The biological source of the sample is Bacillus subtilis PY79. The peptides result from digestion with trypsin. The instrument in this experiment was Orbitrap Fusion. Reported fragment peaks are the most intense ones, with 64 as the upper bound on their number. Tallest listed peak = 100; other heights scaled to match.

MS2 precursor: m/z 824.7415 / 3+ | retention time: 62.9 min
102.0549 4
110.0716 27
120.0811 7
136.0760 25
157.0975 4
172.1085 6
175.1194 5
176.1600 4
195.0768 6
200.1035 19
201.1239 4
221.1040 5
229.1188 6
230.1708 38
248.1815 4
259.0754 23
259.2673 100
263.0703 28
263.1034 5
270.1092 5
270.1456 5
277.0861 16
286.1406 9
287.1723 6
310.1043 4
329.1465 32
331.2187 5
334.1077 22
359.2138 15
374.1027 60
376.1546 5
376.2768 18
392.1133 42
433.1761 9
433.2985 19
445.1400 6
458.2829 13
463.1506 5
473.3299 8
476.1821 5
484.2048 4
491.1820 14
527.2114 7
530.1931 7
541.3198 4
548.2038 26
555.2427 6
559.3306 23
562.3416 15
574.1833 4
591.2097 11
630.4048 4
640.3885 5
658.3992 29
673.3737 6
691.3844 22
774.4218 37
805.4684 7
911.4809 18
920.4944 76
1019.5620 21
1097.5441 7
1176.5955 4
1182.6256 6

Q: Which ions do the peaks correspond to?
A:
376.2768 y1+
433.2985 y2+
562.3416 y3+
691.3844 y4+
359.2138 b1+
458.2829 b2+
559.3306 b3+
658.3992 b4+
805.4684 b5+
920.4944 b6+
1019.5620 b7+
1182.6256 b8+
673.3737 y4-H2O+
774.4218 y5-CH4SO+
911.4809 y6-CH4SO+
1097.5441 y8-CH4SO+
541.3198 b3-H2O+
640.3885 b4-H2O+
331.2187 a1+
630.4048 a4+
463.1506 int M(+15.99)EEG
102.0549 immonium E
110.0716 immonium H
120.0811 immonium F
136.0760 immonium Y
230.1708 cleaved tag

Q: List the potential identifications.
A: (+229.16)-EVTVFDVYEGEHM(+15.99)EEGK(+229.16)
Conf.: 99%

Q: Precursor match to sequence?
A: A theoretical m/z of 824.7383 puts the error at +3.8 ppm.

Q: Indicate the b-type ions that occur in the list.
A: b1, b2, b3, b4, b5, b6, b7 and b8.

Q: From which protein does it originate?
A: Phenylalanine--tRNA ligase beta subunit (pheT, P17922), residues 746 to 762.

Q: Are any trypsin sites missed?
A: Zero missed sites.